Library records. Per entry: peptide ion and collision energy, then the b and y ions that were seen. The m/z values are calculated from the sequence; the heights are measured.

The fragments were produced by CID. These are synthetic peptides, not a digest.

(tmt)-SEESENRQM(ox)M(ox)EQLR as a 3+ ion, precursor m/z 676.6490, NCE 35
575.2874 = 333 b3+ / 619.2924 = 999 y9++ / 727.3298 = 333 y11++ / 791.3621 = 999 b5+ / 806.8427 = 333 b11++

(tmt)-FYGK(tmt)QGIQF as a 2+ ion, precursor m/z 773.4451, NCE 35
294.1448 = 10 y2+ / 377.2386 = 130 b1+ / 464.2504 = 10 y4+ / 477.7943 = 60 b4++ / 540.3019 = 90 b2+ / 541.8236 = 180 b5++ /
570.3343 = 340 b6++ / 585.3295 = 10 y8++ / 592.3090 = 10 y5+ / 597.3234 = 40 b3+ / 626.8763 = 719 b7++ / 690.9056 = 999 b8++ /
949.5668 = 40 y6+ / 954.5813 = 60 b4+ / 1006.5883 = 200 y7+ / 1082.6399 = 40 b5+ / 1139.6614 = 40 b6+ / 1169.6516 = 230 y8+ /
1252.7454 = 100 b7+

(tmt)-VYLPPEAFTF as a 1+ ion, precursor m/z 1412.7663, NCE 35
492.3019 = 220 b2+ / 605.3860 = 529 b3+ / 702.4388 = 50 b4+ / 711.3348 = 20 y6+ / 808.3876 = 999 y7+ / 921.4716 = 80 y8+ /
928.5341 = 150 b6+ / 999.5712 = 180 b7+ / 1084.5350 = 50 y9+ / 1146.6396 = 200 b8+ / 1247.6874 = 180 b9+

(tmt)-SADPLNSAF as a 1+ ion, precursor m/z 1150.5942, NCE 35
388.2393 = 40 b2+ / 503.2663 = 999 b3+ / 600.3190 = 20 b4+ / 648.3351 = 80 y6+ / 713.4031 = 120 b5+ / 827.4460 = 200 b6+ /
914.4781 = 210 b7+ / 985.5152 = 310 b8+

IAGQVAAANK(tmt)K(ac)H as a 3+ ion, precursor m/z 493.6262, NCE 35
156.0768 = 60 y1+ / 163.5948 = 130 y2++ / 185.1284 = 60 b2+ / 242.1499 = 100 b3+ / 326.1823 = 20 y2+ / 342.2237 = 210 y3++ /
370.2085 = 500 b4+ / 399.2452 = 40 y4++ / 434.7637 = 50 y5++ / 469.2769 = 879 b5+ / 470.2823 = 100 y6++ / 505.8009 = 360 y7++ /
540.3140 = 250 b6+ / 555.3351 = 300 y8++ / 577.3481 = 20 b10++ / 611.3511 = 160 b7+ / 619.3644 = 40 y9++ / 647.8751 = 999 y10++ /
662.4009 = 20 b11++ / 682.3882 = 140 b8+ / 683.3936 = 50 y11++ / 683.4402 = 290 y3+ / 796.4312 = 30 b9+

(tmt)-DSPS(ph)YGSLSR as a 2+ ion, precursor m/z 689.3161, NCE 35
262.1510 = 70 y2+ / 341.6796 = 30 y6++ / 345.1971 = 999 b1+ / 375.2350 = 140 y3+ / 425.1787 = 20 y7++ / 432.2292 = 649 b2+ /
462.2671 = 150 y4+ / 473.7051 = 380 y8++ / 517.2211 = 100 y9++ / 519.2885 = 450 y5+ / 529.2819 = 300 b3+ / 682.3519 = 979 y6+ /
696.2803 = 20 b4+ / 849.3502 = 460 y7+ / 859.3436 = 70 b5+ / 916.3651 = 90 b6+ / 946.4030 = 420 y8+ / 1003.3971 = 80 b7+ /
1033.4351 = 310 y9+ / 1116.4812 = 40 b8+ / 1203.5132 = 170 b9+

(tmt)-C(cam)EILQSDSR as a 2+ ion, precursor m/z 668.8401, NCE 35
262.1510 = 559 y2+ / 377.1779 = 20 y3+ / 390.2009 = 50 b1+ / 464.2100 = 20 y4+ / 474.2433 = 20 y8++ / 519.2435 = 130 b2+ /
592.2686 = 40 y5+ / 632.3275 = 140 b3+ / 705.3526 = 40 y6+ / 745.4116 = 120 b4+ / 818.4366 = 100 y7+ / 873.4702 = 150 b5+ /
947.4792 = 80 y8+ / 960.5022 = 90 b6+ / 1075.5292 = 999 b7+ / 1162.5612 = 50 b8+

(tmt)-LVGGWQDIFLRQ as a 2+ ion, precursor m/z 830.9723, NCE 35
303.1775 = 10 y2+ / 343.2543 = 200 b1+ / 416.2616 = 30 y3+ / 442.3227 = 150 b2+ / 499.3441 = 70 b3+ / 556.3656 = 70 b4+ /
563.3300 = 70 y4+ / 659.8488 = 40 y11++ / 676.4141 = 829 y5+ / 742.4449 = 130 b5+ / 757.9377 = 559 b11++ / 791.4410 = 90 y6+ /
870.5035 = 90 b6+ / 919.4996 = 80 y7+ / 985.5305 = 999 b7+ / 1098.6145 = 180 b8+ / 1105.5789 = 70 y8+ / 1162.6003 = 100 y9+ /
1219.6218 = 460 y10+ / 1245.6830 = 120 b9+ / 1318.6902 = 400 y11+ / 1358.7670 = 70 b10+

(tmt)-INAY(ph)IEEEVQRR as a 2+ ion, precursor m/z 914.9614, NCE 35
331.2201 = 30 y2+ / 343.2543 = 170 b1+ / 457.2972 = 170 b2+ / 459.2786 = 50 y3+ / 473.2411 = 30 y7++ / 528.3343 = 160 b3+ /
558.3470 = 170 y4+ / 651.2979 = 70 y9++ / 686.8165 = 40 y10++ / 687.3896 = 260 y5+ / 743.8380 = 130 y11++ / 771.3640 = 230 b4+ /
816.4323 = 330 y6+ / 827.9056 = 280 b11++ / 884.4481 = 999 b5+ / 945.4749 = 110 y7+ / 1013.4906 = 430 b6+ / 1058.5588 = 110 y8+ /
1142.5332 = 300 b7+ / 1271.5758 = 240 b8+ / 1301.5885 = 90 y9+ / 1370.6443 = 100 b9+ / 1372.6256 = 90 y10+ / 1486.6686 = 150 y11+ /
1498.7028 = 60 b10+ / 1654.8040 = 230 b11+

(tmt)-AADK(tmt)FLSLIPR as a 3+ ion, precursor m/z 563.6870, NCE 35
175.1190 = 40 y1+ / 272.1717 = 110 y2+ / 301.2073 = 50 b1+ / 372.2444 = 30 b2+ / 385.2558 = 30 y3+ / 423.2658 = 100 y7++ /
487.2714 = 689 b3+ / 496.3025 = 210 b5++ / 498.3398 = 30 y4+ / 552.8445 = 240 b6++ / 585.3719 = 120 y5+ / 596.3605 = 380 b7++ /
601.8948 = 999 y8++ / 652.9026 = 789 b8++ / 659.4082 = 80 y9++ / 694.9268 = 230 y10++ / 698.4559 = 60 y6+ / 709.4446 = 749 b9++ /
757.9709 = 200 b10++ / 845.5244 = 40 y7+

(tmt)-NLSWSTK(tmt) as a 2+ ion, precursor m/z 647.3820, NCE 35
344.2131 = 652 b1+ / 375.7210 = 74 y4++ / 376.2757 = 799 y1+ / 419.2370 = 11 y5++ / 457.2972 = 568 b2+ / 475.7791 = 189 y6++ /
477.3234 = 326 y2+ / 544.3292 = 652 b3+ / 564.3555 = 820 y3+ / 730.4086 = 242 b4+ / 750.4348 = 715 y4+ / 817.4406 = 168 b5+ /
837.4668 = 999 y5+ / 918.4882 = 347 b6+ / 950.5508 = 494 y6+

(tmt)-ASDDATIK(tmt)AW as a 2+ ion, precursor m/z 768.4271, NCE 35
301.2073 = 90 b1+ / 388.2393 = 70 b2+ / 503.2663 = 569 b3+ / 618.2932 = 859 b4+ / 630.8636 = 999 b8++ / 633.3922 = 240 y3+ /
666.3822 = 729 b9++ / 689.3303 = 130 b5+ / 746.4763 = 460 y4+ / 790.3781 = 100 b6+ / 847.5239 = 110 y5+ / 903.4621 = 120 b7+ /
918.5610 = 709 y6+ / 1033.5880 = 549 y7+ / 1148.6149 = 70 y8+ / 1235.6470 = 150 y9+